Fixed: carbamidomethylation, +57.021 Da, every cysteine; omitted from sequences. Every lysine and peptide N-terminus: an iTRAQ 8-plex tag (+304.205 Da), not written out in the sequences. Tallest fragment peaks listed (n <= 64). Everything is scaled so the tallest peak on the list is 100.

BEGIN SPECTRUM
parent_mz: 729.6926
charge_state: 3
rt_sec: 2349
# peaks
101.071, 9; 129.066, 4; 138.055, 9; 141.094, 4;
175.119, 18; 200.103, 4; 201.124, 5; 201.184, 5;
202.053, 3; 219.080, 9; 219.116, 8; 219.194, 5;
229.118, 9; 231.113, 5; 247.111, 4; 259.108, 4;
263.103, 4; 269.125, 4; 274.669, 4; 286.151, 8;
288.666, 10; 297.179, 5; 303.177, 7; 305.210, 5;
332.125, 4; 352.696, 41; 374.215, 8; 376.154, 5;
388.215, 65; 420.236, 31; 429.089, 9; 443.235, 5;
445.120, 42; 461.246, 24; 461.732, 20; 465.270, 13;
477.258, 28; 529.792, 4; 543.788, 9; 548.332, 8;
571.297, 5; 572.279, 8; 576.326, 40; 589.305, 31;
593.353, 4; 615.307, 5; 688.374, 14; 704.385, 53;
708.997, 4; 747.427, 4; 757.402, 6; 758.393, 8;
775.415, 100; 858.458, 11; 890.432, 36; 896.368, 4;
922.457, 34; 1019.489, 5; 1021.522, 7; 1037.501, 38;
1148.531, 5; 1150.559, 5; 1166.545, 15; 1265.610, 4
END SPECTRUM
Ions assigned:
b(5) 775.415
b(4) 704.385
b(3) 576.326
y(9) 1037.501
y(8) 890.432
b(6) 922.457
y(5) 589.305
b(1) 420.236
b(2) 477.258
y(4) 461.246
y(1) 175.119
y(10) 1166.545
y(6) 688.374
b(6)-CH4SO 858.458
internal VE 229.118
imm. Q 101.071
internal AM[Oxidation] 219.080
a(3) 548.332
y(3) 374.215
y(5)-NH3 572.279
y(2)-NH3 286.151
b(5)-NH3 758.393
internal M[Oxidation]V-CO 219.116
b(7) 1021.522
y(2) 303.177
whole tag 305.210
y(10)-H2O 1148.531
internal VE-CO 201.124
b(8) 1150.559
y(9)-H2O 1019.489
internal M[Oxidation]VE 376.154
y(5)-H2O 571.297
y(4)-H2O 443.235
internal M[Oxidation]V 247.111
a(5) 747.427
internal FD 263.103
y(11) 1265.610
internal QA 200.103
Possible sequences:
* N[Deamidated]GVQAM[Oxidation]VEFDSVQSAQR, 99%
Modifications: deamidation on N1 and oxidation on M6 | Calculated mass: 2186.0581 Da | Intensity explained: 68% | Backbone bonds with an ion: 15 of 16 | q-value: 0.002 | From protein: Heterogeneous nuclear ribonucleoprotein L (Hnrnpl, F1LQ48) | Precursor neutral mass: 2186.056 Da

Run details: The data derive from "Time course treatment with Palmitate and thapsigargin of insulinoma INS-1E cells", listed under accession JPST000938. The sample derives from Rattus rattus. Digestion of the proteins employed trypsin. MS/MS on LTQ Orbitrap Velos, fragmentation by HCD.